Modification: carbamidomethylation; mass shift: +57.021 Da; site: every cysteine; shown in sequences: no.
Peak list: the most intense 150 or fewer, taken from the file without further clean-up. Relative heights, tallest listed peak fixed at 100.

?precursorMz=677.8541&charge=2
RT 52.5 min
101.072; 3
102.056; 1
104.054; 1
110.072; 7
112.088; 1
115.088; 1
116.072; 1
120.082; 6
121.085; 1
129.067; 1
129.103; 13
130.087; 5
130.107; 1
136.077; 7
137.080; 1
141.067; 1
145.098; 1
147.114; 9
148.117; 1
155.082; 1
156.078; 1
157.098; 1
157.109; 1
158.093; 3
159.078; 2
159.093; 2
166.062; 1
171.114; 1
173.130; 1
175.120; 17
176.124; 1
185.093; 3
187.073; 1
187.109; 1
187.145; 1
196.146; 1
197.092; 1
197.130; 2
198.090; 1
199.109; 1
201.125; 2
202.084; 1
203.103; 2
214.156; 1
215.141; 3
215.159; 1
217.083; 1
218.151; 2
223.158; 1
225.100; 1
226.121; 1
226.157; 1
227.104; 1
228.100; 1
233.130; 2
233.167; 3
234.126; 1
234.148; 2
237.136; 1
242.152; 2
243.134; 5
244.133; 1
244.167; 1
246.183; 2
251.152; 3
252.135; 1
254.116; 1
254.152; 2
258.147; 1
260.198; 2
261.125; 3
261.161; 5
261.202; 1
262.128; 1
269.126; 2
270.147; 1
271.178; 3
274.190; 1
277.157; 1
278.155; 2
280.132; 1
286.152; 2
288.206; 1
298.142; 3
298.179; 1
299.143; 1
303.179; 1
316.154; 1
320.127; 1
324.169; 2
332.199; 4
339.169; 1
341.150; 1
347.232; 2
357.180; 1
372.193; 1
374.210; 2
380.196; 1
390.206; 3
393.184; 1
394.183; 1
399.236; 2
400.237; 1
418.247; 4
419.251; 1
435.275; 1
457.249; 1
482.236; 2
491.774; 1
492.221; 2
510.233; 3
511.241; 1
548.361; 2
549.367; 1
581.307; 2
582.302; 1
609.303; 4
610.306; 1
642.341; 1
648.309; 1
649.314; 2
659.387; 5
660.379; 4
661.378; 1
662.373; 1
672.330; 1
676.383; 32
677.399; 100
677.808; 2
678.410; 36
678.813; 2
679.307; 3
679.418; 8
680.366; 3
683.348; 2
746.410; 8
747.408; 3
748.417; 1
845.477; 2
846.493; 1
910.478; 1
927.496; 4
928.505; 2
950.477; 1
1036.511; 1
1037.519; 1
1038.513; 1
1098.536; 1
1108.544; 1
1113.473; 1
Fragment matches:
m/z 110.072: immonium H
m/z 129.103: y1-H2O
m/z 130.087: y1-NH3
m/z 130.107: y1-H2O iso1
m/z 147.114: y1
m/z 148.117: y1 iso1
m/z 159.078: a2
m/z 187.073: b2
m/z 246.183: y2
m/z 258.147: a3
m/z 298.179: internal VPT
m/z 324.169: internal VSH
m/z 347.232: y3
m/z 482.236: a5
m/z 491.774: y9²⁺
m/z 492.221: b5-H2O
m/z 510.233: b5
m/z 511.241: b5 iso1
m/z 581.307: a6
m/z 609.303: b6
m/z 610.306: b6 iso1
m/z 642.341: y12²⁺
m/z 746.410: y7
m/z 747.408: y7 iso1
m/z 748.417: y7 iso2
m/z 845.477: y8
Top candidate: ADVSHVPTNSTVK 0.99
Mods: none
Mass error: +3.5 ppm
Explained intensity: 17%
Cleavages seen: 8 of 12
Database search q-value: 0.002
Species: Candida albicans
Measured neutral mass: 1353.694 Da
Termini: one end was not made by the enzyme
Order not shown by the fragments: V3-S4, P7-S10

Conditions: Species sampled: Candida albicans. The protease used was trypsin. Precursors were fragmented using HCD; instrument: LTQ Orbitrap Elite.